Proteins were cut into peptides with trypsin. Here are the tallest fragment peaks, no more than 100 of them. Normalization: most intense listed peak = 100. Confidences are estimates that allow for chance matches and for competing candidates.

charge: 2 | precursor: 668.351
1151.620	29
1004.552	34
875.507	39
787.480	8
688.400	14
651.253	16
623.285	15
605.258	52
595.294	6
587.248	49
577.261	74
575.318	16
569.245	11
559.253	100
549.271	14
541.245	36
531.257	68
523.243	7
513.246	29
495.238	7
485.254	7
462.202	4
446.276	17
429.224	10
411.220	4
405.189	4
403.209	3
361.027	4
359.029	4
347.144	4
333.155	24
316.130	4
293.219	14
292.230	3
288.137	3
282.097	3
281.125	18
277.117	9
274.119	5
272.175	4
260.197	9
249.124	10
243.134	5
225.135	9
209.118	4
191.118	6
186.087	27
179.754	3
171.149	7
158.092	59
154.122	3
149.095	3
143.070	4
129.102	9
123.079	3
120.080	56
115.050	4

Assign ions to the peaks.
260.20 y2 +LK
446.28 y3 +W
575.32 y4 +E
688.40 y5 +L
787.48 y6 +V
186.09 b2 +NA
333.16 b3 +F
462.20 b4 +E
129.10 y1-H2O
316.13 b3-NH3
158.09 a2
120.08 F immonium

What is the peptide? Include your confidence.
NAFESVLEWLK
Assignment confidence: almost certain

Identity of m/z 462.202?
m/z 462.202: b4, the first 4 residues (NAFE), charge 1+.